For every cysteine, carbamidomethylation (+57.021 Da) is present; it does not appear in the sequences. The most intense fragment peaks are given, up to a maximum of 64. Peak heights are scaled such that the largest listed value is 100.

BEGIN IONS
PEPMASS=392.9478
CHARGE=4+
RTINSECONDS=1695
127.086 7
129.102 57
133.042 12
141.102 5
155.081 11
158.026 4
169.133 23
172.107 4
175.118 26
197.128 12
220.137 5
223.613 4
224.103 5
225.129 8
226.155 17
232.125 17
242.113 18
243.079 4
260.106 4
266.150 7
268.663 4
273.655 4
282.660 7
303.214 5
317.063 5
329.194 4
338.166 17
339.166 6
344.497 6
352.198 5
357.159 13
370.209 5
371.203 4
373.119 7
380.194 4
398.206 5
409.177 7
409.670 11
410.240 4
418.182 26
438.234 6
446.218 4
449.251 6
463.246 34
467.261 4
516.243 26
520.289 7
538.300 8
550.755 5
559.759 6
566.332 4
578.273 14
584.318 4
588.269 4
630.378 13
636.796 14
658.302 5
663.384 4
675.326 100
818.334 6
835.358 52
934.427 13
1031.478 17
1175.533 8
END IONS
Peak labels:
175.12 → y1 +R
303.21 → y2 +K
463.25 → y3 +C
232.13 → y3++
578.27 → y4 +D
675.33 → y5 +P
338.17 → y5++
835.36 → y6 +C
418.18 → y6++
934.43 → y7 +V
1031.48 → y8 +P
516.24 → y8++
344.50 → y8+++
559.76 → y9++ +S
1175.53 → y10 +G
588.27 → y10++
636.80 → y11++ +P
538.30 → b6
446.22 → y3-NH3
223.61 → y3-NH3++
658.30 → y5-NH3
818.33 → y6-NH3
409.18 → y6-H2O++
409.67 → y6-NH3++
550.76 → y9-H2O++
520.29 → b6-H2O
141.10 → a2
127.09 → internal PG-CO
155.08 → internal PG
169.13 → internal PV-CO
197.13 → internal PV
224.10 → internal PGS-H2O
226.16 → internal PK
242.11 → internal PGS
260.11 → internal VC
339.17 → internal PGSP
357.16 → internal PVC
370.21 → internal KPGS
373.12 → internal CPD
438.23 → internal PGSPV
467.26 → internal PKPGS
133.04 → C(cam) immonium
ID: APKPGSPVCPDCKR (firm, 99%)
Chemical formula: C65H109N21O20S2
Precursor error: +1.4 ppm
Source protein: DUF3039 domain-containing protein (Rv2708c, I6X562)
Protein's organism: Mycobacterium tuberculosis
Observed mass: 1567.762 Da

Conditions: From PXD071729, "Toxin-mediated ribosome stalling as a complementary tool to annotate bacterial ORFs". Sample species: Mycobacterium tuberculosis H37Rv. Digest: trypsin. Analysis was carried out on Orbitrap Eclipse.